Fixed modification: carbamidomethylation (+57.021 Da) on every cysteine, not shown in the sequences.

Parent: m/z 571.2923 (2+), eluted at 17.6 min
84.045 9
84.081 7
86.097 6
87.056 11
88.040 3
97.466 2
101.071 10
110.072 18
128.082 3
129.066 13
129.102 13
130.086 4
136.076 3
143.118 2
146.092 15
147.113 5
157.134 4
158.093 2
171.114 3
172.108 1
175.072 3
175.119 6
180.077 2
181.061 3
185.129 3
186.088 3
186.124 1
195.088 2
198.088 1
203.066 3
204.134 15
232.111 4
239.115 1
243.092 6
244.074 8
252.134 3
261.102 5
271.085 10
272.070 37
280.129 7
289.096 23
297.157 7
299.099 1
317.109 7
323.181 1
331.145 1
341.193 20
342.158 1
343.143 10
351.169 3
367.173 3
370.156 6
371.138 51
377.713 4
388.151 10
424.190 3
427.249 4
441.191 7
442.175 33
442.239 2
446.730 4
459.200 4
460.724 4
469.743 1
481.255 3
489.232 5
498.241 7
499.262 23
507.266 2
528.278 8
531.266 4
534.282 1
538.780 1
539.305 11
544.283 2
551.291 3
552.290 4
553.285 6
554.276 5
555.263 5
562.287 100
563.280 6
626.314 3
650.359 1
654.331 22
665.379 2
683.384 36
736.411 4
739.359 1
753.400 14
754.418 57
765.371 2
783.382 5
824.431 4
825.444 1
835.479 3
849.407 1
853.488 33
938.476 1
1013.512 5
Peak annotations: 147.113: y1 | 204.134: y2 | 341.193: y3 | 442.239: y4 | 499.262: y5 | 683.384: y7 | 754.418: y8 | 377.713: y8^2 | 853.488: y9 | 427.249: y9^2 | 1013.512: y10 | 507.266: y10^2 | 289.096: b2 | 459.200: b4 | 498.241: b10^2 | 129.102: y1-H2O | 130.086: y1-NH3 | 186.124: y2-H2O | 323.181: y3-H2O | 481.255: y5-H2O | 552.290: y6-H2O | 665.379: y7-H2O | 736.411: y8-H2O | 835.479: y9-H2O | 271.085: b2-H2O | 272.070: b2-NH3 | 370.156: b3-H2O | 371.138: b3-NH3 | 441.191: b4-H2O | 442.175: b4-NH3 | 554.276: b5-H2O | 555.263: b5-NH3 | 783.382: b8-H2O | 460.724: b9-H2O^2 | 489.232: b10-H2O^2 | 101.071: a1 | 261.102: a2 | 562.287: prec-H2O^2 | 129.066: int. AG | 143.118: int. VA-CO | 157.134: int. AI-CO | 171.114: int. VA | 185.129: int. AI | 195.088: int. HG | 239.115: int. TH | 331.145: int. CVA | 367.173: int. AGTH | 84.045: imm Q-NH3 | 84.081: imm K-NH3 | 86.097: imm L/I | 110.072: imm H
Hits:
  QCVAIAGTHGK (firm)
PTMs: only the fixed ones | Mass error: -0.8 ppm | Intensity explained: 73% | Bonds covered: 9 of 10 | Neutral mass: 1140.570 Da | Stretches of unproven order: I5-A6

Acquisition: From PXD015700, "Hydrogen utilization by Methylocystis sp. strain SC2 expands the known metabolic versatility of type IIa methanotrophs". The biological material was derived from Methylocystis hydrogenophila. The sample: strain: SC2; material: cells. The protein sample was treated with trypsin for digestion. Acquired on Q Exactive.